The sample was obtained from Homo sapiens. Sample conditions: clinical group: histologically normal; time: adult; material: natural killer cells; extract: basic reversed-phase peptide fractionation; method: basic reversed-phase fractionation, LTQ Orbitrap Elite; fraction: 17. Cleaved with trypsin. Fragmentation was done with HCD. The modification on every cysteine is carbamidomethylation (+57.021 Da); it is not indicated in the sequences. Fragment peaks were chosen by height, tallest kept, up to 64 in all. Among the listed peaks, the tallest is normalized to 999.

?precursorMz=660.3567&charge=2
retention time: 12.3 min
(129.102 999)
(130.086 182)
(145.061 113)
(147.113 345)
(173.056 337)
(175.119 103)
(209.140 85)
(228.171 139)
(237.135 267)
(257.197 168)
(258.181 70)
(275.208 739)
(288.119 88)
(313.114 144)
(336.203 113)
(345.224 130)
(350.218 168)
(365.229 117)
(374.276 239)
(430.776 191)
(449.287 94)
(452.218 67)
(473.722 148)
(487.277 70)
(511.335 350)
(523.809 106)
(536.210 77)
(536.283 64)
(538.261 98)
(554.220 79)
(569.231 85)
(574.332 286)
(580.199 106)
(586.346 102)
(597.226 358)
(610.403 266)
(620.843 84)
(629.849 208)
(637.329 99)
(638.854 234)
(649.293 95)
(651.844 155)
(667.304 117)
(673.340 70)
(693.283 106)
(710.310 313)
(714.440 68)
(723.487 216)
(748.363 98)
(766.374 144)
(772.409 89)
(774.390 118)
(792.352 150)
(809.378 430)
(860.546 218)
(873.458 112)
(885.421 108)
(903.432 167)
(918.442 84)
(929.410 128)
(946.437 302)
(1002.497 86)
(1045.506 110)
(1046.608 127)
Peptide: (carb)-ETGEHLVHVKK, 0.99
Mods: carbamylation on the N-terminus; Theoretical neutral mass: 1318.6993 Da; Mass error: -0.4 ppm; Share of listed intensity explained: 73%; Backbone bonds with an ion: 9 of 10; Protein match: Filamin-A (FLNA, P21333); Residues: 2015-2025; Residues the ladder does not order: G3-E4
Fragment matches:
147.113 y1
275.208 y2
374.276 y3
511.335 y4
610.403 y5
723.487 y6
860.546 y7
430.776 y7(2+)
1046.608 y9
523.809 y9(2+)
574.332 y10(2+)
173.056 b1
597.226 b5
710.310 b6
809.378 b7
946.437 b8
473.722 b8(2+)
1045.506 b9
129.102 y1-H2O
130.086 y1-NH3
257.197 y2-H2O
258.181 y2-NH3
313.114 b3-H2O
145.061 a1
569.231 a5
918.442 a8
651.844 p-NH3(2+)
209.140 internal VH-CO
228.171 internal VK
237.135 internal VH
288.119 internal TGE
336.203 internal VHV
350.218 internal HLV
365.229 internal HVK
449.287 internal LVHV
487.277 internal HLVH